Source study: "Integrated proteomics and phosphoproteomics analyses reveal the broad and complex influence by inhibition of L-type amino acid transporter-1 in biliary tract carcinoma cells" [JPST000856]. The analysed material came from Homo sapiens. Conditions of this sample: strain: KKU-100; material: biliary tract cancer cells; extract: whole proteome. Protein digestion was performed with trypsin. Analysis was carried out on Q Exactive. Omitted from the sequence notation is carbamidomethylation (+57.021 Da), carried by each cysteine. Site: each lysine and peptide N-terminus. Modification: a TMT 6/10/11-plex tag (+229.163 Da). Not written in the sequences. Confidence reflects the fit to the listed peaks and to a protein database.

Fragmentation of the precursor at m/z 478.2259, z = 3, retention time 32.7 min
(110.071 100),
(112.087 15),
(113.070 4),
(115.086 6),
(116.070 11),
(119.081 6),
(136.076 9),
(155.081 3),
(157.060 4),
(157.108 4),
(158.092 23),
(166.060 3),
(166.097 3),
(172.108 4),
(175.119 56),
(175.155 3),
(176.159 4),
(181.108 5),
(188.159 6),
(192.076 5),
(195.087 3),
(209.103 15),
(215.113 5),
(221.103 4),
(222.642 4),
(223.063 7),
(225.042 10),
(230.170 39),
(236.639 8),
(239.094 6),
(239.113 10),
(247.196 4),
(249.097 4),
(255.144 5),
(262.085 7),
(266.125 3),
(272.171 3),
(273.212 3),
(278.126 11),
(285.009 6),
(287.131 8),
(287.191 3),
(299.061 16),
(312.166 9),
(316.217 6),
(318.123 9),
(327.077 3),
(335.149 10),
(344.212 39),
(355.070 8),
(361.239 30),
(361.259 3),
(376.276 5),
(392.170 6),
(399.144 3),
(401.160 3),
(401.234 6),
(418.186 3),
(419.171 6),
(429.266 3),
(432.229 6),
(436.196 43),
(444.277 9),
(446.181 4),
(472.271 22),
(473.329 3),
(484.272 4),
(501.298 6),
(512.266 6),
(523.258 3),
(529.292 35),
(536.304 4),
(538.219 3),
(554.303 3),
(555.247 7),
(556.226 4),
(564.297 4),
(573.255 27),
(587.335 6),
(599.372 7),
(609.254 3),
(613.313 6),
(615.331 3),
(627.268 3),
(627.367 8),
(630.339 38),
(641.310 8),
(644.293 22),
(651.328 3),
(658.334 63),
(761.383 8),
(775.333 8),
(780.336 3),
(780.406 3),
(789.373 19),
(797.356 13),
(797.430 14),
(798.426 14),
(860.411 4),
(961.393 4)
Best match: NQGEMAHTCR (prob. 99%)
Chemical formula: C53[13C]4H94N19[15N]O19S2; Calculated mass: 1431.6550 Da; Precursor mass error: +0.6 ppm; Matched intensity: 67%; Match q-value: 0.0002; Protein's organism: Homo sapiens; Neutral mass: 1431.656 Da; Order taken from the database: none
Interpreted peaks:
mz,ion
110.07,Imm-H
112.09,Imm-R-NH3
157.11,y1-H2O
158.09,y1-NH3
175.12,y1
181.11,internal-AH-CO
209.10,internal-AH
221.10,internal-HT-H2O
230.17,tag ion
239.11,internal-HT
262.09,internal-TC
278.13,y4-H2O^2
287.13,y4^2
316.22,a1
318.12,y2-NH3
335.15,y2
344.21,b1
399.14,internal-HTC
418.19,y3-H2O
419.17,y3-NH3
436.20,y3
444.28,a2
472.27,b2
501.30,a3
512.27,b3-NH3
529.29,b3
555.25,y4-H2O
556.23,y4-NH3
573.26,y4
627.27,y5-NH3
630.34,a4
641.31,b4-NH3
644.29,y5
658.33,b4
761.38,a5
775.33,y6
789.37,b5
860.41,b6
961.39,y8